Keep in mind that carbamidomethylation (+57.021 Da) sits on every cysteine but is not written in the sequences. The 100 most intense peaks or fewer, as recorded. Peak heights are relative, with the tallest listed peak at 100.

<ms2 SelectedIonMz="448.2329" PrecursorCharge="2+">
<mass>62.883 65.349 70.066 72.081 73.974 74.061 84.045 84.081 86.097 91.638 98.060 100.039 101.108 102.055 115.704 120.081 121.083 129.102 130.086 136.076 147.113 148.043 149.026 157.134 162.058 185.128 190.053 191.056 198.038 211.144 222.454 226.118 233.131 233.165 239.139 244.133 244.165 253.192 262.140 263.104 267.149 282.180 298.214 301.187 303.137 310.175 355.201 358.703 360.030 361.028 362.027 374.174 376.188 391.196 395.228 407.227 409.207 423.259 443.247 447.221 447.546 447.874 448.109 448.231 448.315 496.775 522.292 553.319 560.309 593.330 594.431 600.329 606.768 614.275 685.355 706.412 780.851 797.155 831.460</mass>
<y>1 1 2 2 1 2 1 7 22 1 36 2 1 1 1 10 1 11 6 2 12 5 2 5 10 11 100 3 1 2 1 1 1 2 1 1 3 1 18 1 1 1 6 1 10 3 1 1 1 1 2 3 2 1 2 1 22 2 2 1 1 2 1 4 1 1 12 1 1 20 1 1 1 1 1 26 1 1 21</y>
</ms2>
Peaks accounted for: 147.113 = y1 +K, 262.140 = y2 +D, 409.207 = y3 +F, 522.292 = y4 +I, 593.330 = y5 +A, 706.412 = y6 +L, 190.053 = b1 +[Acetyl]-M[Oxidation], 303.137 = b2 +L, 374.174 = b3 +A, 129.102 = y1-H2O, 130.086 = y1-NH3, 391.196 = y3-H2O, 239.139 = b2-CH4SO, 310.175 = b3-CH4SO, 423.259 = b4-CH4SO, 685.355 = b6-CH4SO, 162.058 = a1, 448.231 = parent++, 157.134 = internal-LA-CO, 185.128 = internal-LA, 263.104 = internal-FD, 298.214 = internal-LAI, 376.188 = internal-IFD, 447.221 = internal-AIFD, 84.081 = K-NH3 immonium, 86.097 = L/I immonium, 101.108 = K immonium, 120.081 = F immonium, 121.083 = F immonium 13C, 191.056 = b1 13C
Peptide candidates: {"[Acetyl]-M[Oxidation]LAIFDK": "near certain, 99%"}
Modified residues: acetylation on the N-terminus and oxidation on M1
Formula: C41H66N8O12S
Calculated mass: 894.4521 Da
Precursor error: -0.9 ppm
Intensity explained: 74%
Bond coverage: 6 of 6
Source protein: Aluminum induced protein with YGL and LRDR motifs (At3g22850, Q9LIL3)
Position in protein: 1-7
Species: Arabidopsis thaliana
Measured neutral mass: 894.451 Da

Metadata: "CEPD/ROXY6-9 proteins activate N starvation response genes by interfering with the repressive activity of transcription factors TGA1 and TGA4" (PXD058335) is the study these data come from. Species of origin: Arabidopsis thaliana. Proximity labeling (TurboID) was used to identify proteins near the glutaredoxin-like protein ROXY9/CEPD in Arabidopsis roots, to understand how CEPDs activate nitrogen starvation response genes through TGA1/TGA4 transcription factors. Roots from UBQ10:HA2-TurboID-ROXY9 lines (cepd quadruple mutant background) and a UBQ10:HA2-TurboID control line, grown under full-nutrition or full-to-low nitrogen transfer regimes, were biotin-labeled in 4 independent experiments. Experimental condition: strain: Col-0; material: root; treatment: biotin 150 µM, 1 h; extract: streptavidin pull-down of biotinylated proteins. Digest: trypsin. The experiment used Q Exactive HF as its mass spectrometer. Fragment m/z values are singly charged equivalents where a charge could be assigned, and as recorded otherwise.